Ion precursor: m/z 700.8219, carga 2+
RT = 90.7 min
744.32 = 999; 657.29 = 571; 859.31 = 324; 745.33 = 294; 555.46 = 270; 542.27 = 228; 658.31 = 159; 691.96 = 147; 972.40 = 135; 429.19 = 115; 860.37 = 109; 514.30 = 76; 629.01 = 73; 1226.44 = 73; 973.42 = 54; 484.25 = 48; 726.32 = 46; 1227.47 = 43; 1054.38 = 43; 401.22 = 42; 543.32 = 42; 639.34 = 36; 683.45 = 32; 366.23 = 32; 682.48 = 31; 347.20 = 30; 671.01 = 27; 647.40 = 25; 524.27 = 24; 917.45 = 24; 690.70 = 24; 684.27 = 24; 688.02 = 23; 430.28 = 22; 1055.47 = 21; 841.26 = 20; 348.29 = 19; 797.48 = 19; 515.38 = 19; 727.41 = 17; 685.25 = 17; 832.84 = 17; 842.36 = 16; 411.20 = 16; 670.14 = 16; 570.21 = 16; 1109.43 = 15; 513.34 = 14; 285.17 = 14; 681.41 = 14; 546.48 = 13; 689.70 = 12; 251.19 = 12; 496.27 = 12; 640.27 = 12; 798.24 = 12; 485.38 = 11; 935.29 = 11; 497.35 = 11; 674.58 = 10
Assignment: SGFHIDPYHGDR - very high
Molecular formula: C62H85N19O19; Precursor mass error: +1.7 ppm; Share of listed intensity explained: 87%; Cleavages seen: 9 of 11; Neutral mass: 1399.629 Da; Residues the ladder does not order: S1-G2, G10-D11
Peak assignments: [(347.20, "y_3 +GDR"), (484.25, "y_4 +H"), (647.40, "y_5 +Y"), (744.32, "y_6 +P"), (859.31, "y_7 +D"), (972.40, "y_8 +I"), (555.46, "y_9^2 +H"), (629.01, "y_10^2 +F"), (429.19, "b_4"), (542.27, "b_5 +I"), (657.29, "b_6 +D"), (917.45, "b_8 +PY"), (1054.38, "b_9 +H"), (1226.44, "b_11 +GD"), (841.26, "y_7-H2O"), (524.27, "b_5-H2O"), (639.34, "b_6-H2O"), (401.22, "a_4"), (514.30, "a_5"), (691.96, "p-H2O^2"), (485.38, "y_4 13C"), (543.32, "b_5 13C"), (640.27, "b_6-H2O 13C"), (658.31, "b_6 13C"), (745.33, "y_6 13C"), (860.37, "y_7 13C"), (973.42, "y_8 13C"), (1055.47, "b_9 13C"), (1227.47, "b_11 13C")]

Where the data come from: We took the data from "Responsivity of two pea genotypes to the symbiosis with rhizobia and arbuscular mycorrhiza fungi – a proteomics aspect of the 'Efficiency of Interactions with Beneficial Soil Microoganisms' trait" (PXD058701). Source organism: Lathyrus oleraceus. Sample details: strain: k-3358 (low responsive); material: root; treatment: Rhizobium leguminosarum bv. viciae RCAM 1026 + arbuscular mycorrhizal fungi; time: 4 weeks growth; medium: non-sterile soil. Cleaved with trypsin. Instrument used: LTQ Orbitrap. Fragmentation used: CID. Low-resolution MS/MS; allow 0.5 m/z on fragment masses.